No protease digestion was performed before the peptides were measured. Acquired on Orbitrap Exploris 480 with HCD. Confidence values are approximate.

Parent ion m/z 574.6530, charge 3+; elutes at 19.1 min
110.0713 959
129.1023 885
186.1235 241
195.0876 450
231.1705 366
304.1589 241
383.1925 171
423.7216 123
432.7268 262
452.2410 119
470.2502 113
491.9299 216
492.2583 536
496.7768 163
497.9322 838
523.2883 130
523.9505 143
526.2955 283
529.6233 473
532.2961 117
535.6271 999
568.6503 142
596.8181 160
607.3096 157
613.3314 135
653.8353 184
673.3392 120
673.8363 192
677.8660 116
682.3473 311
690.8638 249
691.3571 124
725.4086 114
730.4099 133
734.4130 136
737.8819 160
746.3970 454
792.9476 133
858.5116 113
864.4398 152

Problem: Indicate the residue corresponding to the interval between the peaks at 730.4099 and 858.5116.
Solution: The separation is 128.1017, consistent with lysine (K) at residue mass 128.0950.

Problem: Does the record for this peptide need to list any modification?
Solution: No, none to report.

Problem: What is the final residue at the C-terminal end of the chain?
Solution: Valine, symbol V.

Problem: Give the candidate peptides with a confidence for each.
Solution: HGKFHGTVKAENGKLV
Match confidence: 99%
Lower-ranked matches: -

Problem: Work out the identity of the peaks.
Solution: 110.07 imm. H; 186.12 internal GK; 195.09 b2; 231.17 y2; 304.16 b5++; 383.19 b7++; 423.72 b8-H2O++; 432.73 b8++; 452.24 b4-H2O; 470.25 b4; 496.78 b9++; 523.29 b10-H2O++; 532.30 b10++; 568.65 p-H2O+++; 596.82 b11++; 607.31 b5; 653.84 b12++; 673.34 b13-H2O++; 673.84 b13-NH3++; 682.35 b13++; 730.41 y7; 737.88 b14-NH3++; 746.40 b14++; 792.95 y15++; 858.51 y8; 864.44 b8

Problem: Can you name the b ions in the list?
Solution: b2, b4, b5, b7, b8, b9, b10, b11, b12, b13 and b14.

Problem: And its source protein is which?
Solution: Glyceraldehyde-3-phosphate dehydrogenase (GAPDH, P04406, Homo sapiens), residues 53 to 68.

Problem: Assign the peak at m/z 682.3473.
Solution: The signal at m/z 682.3473 corresponds to b13++, namely the first 13 residues (HGKFHGTVKAENG), charge 2+.